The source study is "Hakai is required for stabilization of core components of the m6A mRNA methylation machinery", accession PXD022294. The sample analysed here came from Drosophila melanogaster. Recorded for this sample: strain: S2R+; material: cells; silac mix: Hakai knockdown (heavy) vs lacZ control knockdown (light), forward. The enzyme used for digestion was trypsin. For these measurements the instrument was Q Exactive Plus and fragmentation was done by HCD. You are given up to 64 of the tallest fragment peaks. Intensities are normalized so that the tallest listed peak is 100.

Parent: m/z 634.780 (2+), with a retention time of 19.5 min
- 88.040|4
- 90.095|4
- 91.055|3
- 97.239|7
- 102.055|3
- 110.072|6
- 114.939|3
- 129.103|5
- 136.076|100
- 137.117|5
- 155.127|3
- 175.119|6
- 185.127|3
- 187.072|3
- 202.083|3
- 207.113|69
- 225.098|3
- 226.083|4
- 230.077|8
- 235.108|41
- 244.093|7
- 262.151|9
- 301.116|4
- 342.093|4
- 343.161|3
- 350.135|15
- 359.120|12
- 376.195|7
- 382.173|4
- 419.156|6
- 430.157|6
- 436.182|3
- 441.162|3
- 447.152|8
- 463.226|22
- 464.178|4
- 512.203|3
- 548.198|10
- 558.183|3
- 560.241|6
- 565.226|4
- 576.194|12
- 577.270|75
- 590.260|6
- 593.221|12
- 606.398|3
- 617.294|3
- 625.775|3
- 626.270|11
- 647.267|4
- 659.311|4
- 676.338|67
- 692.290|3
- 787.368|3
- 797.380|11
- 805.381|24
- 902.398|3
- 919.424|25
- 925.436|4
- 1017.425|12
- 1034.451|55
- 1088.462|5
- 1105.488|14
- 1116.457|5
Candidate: YADNEVNSNSR 99%
Mods: none
Formula: C50H77N17O22
Calculated monoisotopic mass: 1267.5429 Da
Explained intensity: 86%
Cleavages seen: 10 of 10
Taxon: Drosophila melanogaster
Precursor neutral mass: 1267.545 Da
Order taken from the database: none
What each peak is: 136.076 (imm(Y)) | 577.270 (y(5)) | 207.113 (a(2)) | 676.338 (y(6)) | 1034.451 (y(9)) | 235.108 (b(2)) | 919.424 (y(8)) | 805.381 (y(7)) | 463.226 (y(4)) | 350.135 (b(3)) | 1105.488 (y(10)) | 1017.425 (y(9)-NH3) | 593.221 (b(5)) | 576.194 (b(5)-NH3) | 359.120 (internal-DNE) | 626.270 (parent-NH3 2+) | 262.151 (y(2)) | 447.152 (b(4)-NH3) | 230.077 (internal-DN) | 244.093 (internal-NE) | 376.195 (y(3)) | 560.241 (y(5)-NH3) | 430.157 (internal-ADNE) | 175.119 (y(1)) | 1088.462 (y(10)-NH3) | 301.116 (internal-ADN) | 464.178 (b(4)) | 226.083 (internal-NE-H2O) | 659.311 (y(6)-NH3) | 88.040 (imm(D)) | 565.226 (a(5)) | 625.775 (parent-H2O 2+) | 202.083 (internal-NS) | 187.072 (internal-AD) | 102.055 (imm(E)) | 436.182 (a(4)) | 343.161 (internal-NEV) | 787.368 (y(7)-H2O) | 902.398 (y(8)-NH3) | 692.290 (b(6))